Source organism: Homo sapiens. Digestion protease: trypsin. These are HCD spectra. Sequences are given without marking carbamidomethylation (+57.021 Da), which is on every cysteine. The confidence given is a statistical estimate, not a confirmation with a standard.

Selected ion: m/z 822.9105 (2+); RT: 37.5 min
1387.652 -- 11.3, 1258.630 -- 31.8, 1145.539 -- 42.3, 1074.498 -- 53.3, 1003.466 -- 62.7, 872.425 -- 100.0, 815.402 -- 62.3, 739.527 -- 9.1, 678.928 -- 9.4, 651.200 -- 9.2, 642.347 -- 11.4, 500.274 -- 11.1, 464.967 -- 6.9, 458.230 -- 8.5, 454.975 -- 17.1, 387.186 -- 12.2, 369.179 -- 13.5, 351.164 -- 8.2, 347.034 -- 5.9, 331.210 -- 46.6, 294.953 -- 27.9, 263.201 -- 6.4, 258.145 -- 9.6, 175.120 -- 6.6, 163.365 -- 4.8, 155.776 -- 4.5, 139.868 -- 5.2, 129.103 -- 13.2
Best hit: (+42.01)-SKELAAMGPGASGDGVR - firm, 99%
PTMs: acetylation on the N-terminus; Molecular formula: C67H113N21O25S; Calculated monoisotopic mass: 1643.7937 Da; Precursor mass error: +7.7 ppm; Explained intensity: 77%; Cleavages seen: 9 of 16; Taxon: Homo sapiens
Interpreted peaks: 175.120 y1; 258.145 b2; 331.210 y3; 351.164 y8-NH3++; 369.179 b3-H2O; 387.186 b3; 500.274 b4; 642.347 b6; 815.402 y9; 872.425 y10; 1003.466 y11; 1074.498 y12; 1145.539 y13; 1258.630 y14